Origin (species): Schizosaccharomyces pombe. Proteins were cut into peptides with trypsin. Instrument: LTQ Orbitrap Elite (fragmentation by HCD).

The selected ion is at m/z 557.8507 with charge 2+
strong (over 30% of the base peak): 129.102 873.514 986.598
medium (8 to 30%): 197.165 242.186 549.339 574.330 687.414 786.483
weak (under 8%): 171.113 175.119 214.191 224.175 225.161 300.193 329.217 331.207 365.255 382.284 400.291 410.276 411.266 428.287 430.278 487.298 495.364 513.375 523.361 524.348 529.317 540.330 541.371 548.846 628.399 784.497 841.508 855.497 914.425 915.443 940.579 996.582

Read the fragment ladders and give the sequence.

The neutral mass calculated from the precursor m/z 557.8507 and charge 2+ is 1113.687 Da.

The y series is read from the C-terminus and starts from water plus a proton (19.018):
y1 175.119: +156.101 = R
y(n) 331.207: +156.088 = possibly R, or G + V
y(n) 430.278: +99.071 = V
y(n) 487.298: +57.020 = G
y(n) 574.330: +87.032 = S
y(n) 687.414: +113.084 = L/I
y(n) 786.483: +99.069 = V
y(n) 873.514: +87.031 = S
y(n) 986.598: +113.084 = L/I
Final y -> MH+: 128.10 = K

b ions in order from the N-terminus, measured from a proton (1.007):
b2 242.186: +241.179 = possibly K + L/I
b3 329.217: +87.031 = S
b4 428.287: +99.070 = V
b5 541.371: +113.084 = L/I
b6 628.399: +87.028 = S
b(n) 784.497: +156.098 = possibly R, or G + V
b(n) 841.508: +57.011 = G
b(n) 940.579: +99.071 = V
From: last b ion; to: whole peptide (MH+ - H2O); difference: 156.10 = R

So the match is KISVISGVGVR, and its mass works out to 1113.687 Da. The masses do not tell L from I, so that choice is not read from the ladders.

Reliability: very high
Peak assignments:
y1 175.12
y3 331.21
y4 430.28
y5 487.30
y6 574.33
y7 687.41
y8 786.48
y9 873.51
y10 986.60
b2 242.19
b3 329.22
b4 428.29
b5 541.37
b6 628.40
b8 784.50
b9 841.51
b10 940.58
y9-18 855.50
b2-18 224.18
b2-17 225.16
b4-18 410.28
b5-18 523.36
b5-17 524.35
a2 214.19
a4 400.29
a5 513.38
p-18^2+ 548.85
p-17^2+ 549.34
int(ISV) 300.19